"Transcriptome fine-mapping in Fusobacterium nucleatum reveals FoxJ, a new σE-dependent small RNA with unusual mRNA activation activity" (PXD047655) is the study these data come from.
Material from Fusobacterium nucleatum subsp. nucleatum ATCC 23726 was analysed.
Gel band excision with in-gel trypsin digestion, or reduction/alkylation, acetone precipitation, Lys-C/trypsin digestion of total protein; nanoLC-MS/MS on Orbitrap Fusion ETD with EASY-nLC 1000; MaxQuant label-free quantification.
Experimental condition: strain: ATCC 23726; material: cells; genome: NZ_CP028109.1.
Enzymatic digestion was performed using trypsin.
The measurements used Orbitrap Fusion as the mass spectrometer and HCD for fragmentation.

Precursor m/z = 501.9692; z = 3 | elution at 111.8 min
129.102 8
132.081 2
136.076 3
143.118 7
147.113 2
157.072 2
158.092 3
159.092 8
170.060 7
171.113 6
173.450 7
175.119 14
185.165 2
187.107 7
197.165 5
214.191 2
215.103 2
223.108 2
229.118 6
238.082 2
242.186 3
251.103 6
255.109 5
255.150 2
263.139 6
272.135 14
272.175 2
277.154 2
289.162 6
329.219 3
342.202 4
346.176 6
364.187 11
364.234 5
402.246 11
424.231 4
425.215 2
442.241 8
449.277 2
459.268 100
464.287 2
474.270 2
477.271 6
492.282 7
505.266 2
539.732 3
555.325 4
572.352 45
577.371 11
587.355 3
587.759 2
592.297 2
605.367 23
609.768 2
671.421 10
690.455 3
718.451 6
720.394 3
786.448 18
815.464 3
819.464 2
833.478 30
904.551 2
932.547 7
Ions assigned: 175.119 = y(1) | 289.162 = y(2) | 402.246 = y(3) | 459.268 = y(4) | 572.352 = y(5) | 671.421 = y(6) | 786.448 = y(7) | 242.186 = b(2) | 329.219 = b(3) | 492.282 = b(4) | 605.367 = b(5) | 718.451 = b(6) | 833.478 = b(7) | 932.547 = b(8) | 158.092 = y(1)-NH3 | 272.135 = y(2)-NH3 | 442.241 = y(4)-NH3 | 555.325 = y(5)-NH3 | 474.270 = b(4)-H2O | 587.355 = b(5)-H2O | 815.464 = b(7)-H2O | 214.191 = a(2) | 464.287 = a(4) | 577.371 = a(5) | 690.455 = a(6) | 904.551 = a(8) | 143.118 = int LG-CO | 171.113 = int LG | 187.107 = int DV-CO | 215.103 = int DV | 223.108 = int SY-CO | 229.118 = int ID | 251.103 = int SY | 277.154 = int YL | 342.202 = int LID | 346.176 = int LSY-H2O | 364.187 = int LSY | 477.271 = int LSYL | 505.266 = int YLID | 136.076 = imm Y
Best match: KLSYLIDVLGLNR
How sure: 99%
Modified residues: none | Chemical formula: C69H118N18O19 | Matched intensity: 82% | Bonds covered: 11 of 12 | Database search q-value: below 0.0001 | From protein: Peptidase S8/S53 domain-containing protein (HMPREF0397_1983, D5RFJ8) | Location: 490-502 | Precursor neutral mass: 1502.886 Da